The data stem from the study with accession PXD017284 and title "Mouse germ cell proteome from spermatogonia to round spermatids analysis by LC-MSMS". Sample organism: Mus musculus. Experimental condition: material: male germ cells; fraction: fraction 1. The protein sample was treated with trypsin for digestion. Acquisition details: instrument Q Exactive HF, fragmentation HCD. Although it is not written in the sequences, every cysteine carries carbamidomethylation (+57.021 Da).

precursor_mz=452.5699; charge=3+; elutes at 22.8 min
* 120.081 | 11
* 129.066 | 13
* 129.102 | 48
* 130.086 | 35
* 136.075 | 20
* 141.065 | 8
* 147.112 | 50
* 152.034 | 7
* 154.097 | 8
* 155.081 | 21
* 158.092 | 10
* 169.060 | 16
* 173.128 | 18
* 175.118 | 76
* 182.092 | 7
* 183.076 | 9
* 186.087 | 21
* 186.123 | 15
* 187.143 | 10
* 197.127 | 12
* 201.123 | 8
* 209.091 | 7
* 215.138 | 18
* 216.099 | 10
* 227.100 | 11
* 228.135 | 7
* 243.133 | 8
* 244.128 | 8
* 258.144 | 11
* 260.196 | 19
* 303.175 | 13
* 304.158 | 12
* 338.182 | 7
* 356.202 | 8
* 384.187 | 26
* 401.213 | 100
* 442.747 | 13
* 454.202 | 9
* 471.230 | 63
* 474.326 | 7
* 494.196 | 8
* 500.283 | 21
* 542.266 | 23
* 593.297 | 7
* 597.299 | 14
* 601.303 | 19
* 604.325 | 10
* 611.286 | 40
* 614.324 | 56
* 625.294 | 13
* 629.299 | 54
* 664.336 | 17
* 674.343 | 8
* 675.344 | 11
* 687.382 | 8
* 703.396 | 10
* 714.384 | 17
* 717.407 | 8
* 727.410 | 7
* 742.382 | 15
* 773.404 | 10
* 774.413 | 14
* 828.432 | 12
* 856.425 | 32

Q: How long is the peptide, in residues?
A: The peptide is 12 residues long.

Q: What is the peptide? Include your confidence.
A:
1. RAQDASLNVPER | 99%

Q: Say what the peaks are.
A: y1-NH3 = 158.092 | int SL-CO = 173.128 | y1 = 175.118 | int VP = 197.127 | int SL = 201.123 | int PE-H2O = 209.091 | int PE = 227.100 | int LN = 228.135 | y2 = 304.158 | b3 = 356.202 | y3-NH3 = 384.187 | y3 = 401.213 | b4-NH3 = 454.202 | b4 = 471.230 | y4 = 500.283 | b5 = 542.266 | y5-NH3 = 597.299 | a6 = 601.303 | b6-H2O = 611.286 | y5 = 614.324 | b6 = 629.299 | a7 = 714.384 | y6 = 727.410 | b7 = 742.382 | a8 = 828.432 | b8 = 856.425

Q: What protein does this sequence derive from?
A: Myb-binding protein 1A (Mybbp1a, Q7TPV4), residues 430 to 441.